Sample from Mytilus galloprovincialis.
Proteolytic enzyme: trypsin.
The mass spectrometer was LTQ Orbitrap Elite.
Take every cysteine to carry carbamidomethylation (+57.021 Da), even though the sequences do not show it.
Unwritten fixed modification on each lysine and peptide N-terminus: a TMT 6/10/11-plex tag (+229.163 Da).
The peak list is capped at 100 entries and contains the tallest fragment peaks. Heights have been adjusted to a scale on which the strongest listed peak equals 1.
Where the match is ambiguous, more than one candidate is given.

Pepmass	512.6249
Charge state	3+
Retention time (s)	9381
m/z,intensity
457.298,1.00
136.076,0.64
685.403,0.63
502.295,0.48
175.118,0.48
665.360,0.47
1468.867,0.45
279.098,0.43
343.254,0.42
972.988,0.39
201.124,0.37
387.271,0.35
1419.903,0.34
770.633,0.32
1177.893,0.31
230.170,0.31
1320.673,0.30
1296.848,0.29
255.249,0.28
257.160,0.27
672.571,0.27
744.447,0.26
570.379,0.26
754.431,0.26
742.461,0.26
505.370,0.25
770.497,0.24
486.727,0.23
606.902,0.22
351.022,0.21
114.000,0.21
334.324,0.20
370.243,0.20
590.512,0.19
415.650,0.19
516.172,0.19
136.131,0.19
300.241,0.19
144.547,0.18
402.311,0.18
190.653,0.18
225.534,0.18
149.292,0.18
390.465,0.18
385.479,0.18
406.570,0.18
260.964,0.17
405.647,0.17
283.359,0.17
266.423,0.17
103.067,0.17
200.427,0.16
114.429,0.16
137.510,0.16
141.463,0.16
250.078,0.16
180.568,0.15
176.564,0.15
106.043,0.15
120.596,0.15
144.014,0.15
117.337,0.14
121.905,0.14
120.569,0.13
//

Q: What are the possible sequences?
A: LNIDSVYDIVR [99%]

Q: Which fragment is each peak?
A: 457.298 -> b2, 136.076 -> Imm-Y, 685.403 -> b4, 502.295 -> y4, 175.118 -> y1, 665.360 -> y5, 343.254 -> b1, 387.271 -> y3, 230.170 -> tag ion, 257.160 -> y2-NH3, 570.379 -> b3, 754.431 -> b5-H2O, 370.243 -> y3-NH3

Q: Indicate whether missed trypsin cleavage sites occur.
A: Zero.

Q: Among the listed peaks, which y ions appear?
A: y1, y3, y4 and y5.